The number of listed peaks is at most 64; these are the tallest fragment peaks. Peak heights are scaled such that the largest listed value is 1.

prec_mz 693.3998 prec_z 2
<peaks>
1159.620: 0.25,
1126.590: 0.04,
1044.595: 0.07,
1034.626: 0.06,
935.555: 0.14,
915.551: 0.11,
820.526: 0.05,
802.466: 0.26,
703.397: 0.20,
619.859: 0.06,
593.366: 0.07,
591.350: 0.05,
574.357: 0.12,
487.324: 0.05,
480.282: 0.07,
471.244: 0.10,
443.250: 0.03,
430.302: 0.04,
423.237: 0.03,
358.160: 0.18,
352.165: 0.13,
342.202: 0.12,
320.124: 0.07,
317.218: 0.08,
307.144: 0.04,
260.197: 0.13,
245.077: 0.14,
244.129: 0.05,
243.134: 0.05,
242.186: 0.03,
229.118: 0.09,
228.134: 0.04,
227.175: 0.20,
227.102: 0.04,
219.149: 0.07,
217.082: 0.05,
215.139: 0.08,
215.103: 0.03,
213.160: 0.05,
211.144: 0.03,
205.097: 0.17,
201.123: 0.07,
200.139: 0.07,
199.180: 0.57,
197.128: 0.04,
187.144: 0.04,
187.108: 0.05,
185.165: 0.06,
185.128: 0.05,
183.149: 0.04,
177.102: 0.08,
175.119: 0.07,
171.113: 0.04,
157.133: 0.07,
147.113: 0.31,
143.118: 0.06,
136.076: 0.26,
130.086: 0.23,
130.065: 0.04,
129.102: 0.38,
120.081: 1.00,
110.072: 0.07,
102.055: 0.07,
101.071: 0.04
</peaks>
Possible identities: {"LLN[+0.9840]ELVESGLGIK": "near certain"}
Modified residues: deamidation on N3
Molecular formula: C62H108N14O21
Theoretical neutral mass: 1384.7813 Da
Matched intensity: 49%
Backbone bonds with an ion: 11 of 12
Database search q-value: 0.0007
Observed mass: 1384.785 Da
Order not shown by the fragments: none
Identified fragments:
<peaks>
1159.620: 0.25 <y11+>,
1126.590: 0.04 <b11+>,
1044.595: 0.07 <y10+>,
1034.626: 0.06 <unassigned>,
935.555: 0.14 <unassigned>,
915.551: 0.11 <y9+>,
820.526: 0.05 <unassigned>,
802.466: 0.26 <y8+>,
703.397: 0.20 <y7+>,
619.859: 0.06 <unassigned>,
593.366: 0.07 <unassigned>,
591.350: 0.05 <unassigned>,
574.357: 0.12 <y6+>,
487.324: 0.05 <y5+>,
480.282: 0.07 <unassigned>,
471.244: 0.10 <b4+>,
443.250: 0.03 <a4+>,
430.302: 0.04 <y4+>,
423.237: 0.03 <unassigned>,
358.160: 0.18 <internal LN[+0.9840]E>,
352.165: 0.13 <unassigned>,
342.202: 0.12 <b3+>,
320.124: 0.07 <unassigned>,
317.218: 0.08 <y3+>,
307.144: 0.04 <unassigned>,
260.197: 0.13 <y2+>,
245.077: 0.14 <unassigned>,
244.129: 0.05 <unassigned>,
243.134: 0.05 <unassigned>,
242.186: 0.03 <y2-H2O+>,
229.118: 0.09 <unassigned>,
228.134: 0.04 <internal GLG>,
227.175: 0.20 <b2+>,
227.102: 0.04 <unassigned>,
219.149: 0.07 <unassigned>,
217.082: 0.05 <unassigned>,
215.139: 0.08 <unassigned>,
215.103: 0.03 <unassigned>,
213.160: 0.05 <unassigned>,
211.144: 0.03 <unassigned>,
205.097: 0.17 <unassigned>,
201.123: 0.07 <unassigned>,
200.139: 0.07 <unassigned>,
199.180: 0.57 <a2+>,
197.128: 0.04 <unassigned>,
187.144: 0.04 <unassigned>,
187.108: 0.05 <unassigned>,
185.165: 0.06 <unassigned>,
185.128: 0.05 <unassigned>,
183.149: 0.04 <unassigned>,
177.102: 0.08 <unassigned>,
175.119: 0.07 <unassigned>,
171.113: 0.04 <unassigned>,
157.133: 0.07 <unassigned>,
147.113: 0.31 <y1+>,
143.118: 0.06 <unassigned>,
136.076: 0.26 <unassigned>,
130.086: 0.23 <y1-NH3+>,
130.065: 0.04 <unassigned>,
129.102: 0.38 <y1-H2O+>,
120.081: 1.00 <unassigned>,
110.072: 0.07 <unassigned>,
102.055: 0.07 <immonium E>,
101.071: 0.04 <unassigned>
</peaks>

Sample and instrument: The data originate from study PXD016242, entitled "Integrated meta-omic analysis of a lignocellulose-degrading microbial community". Sample details: organism: SEM1b microbial consortium (Ruminiclostridium thermocellum, Coprothermobacter proteolyticus, Methanothermobacter thermautotrophicus and others); material: cells from culture; medium: spruce cellulose medium; time: 23 h. The proteins had been digested by trypsin. Spectra from Q Exactive, fragmentation method HCD.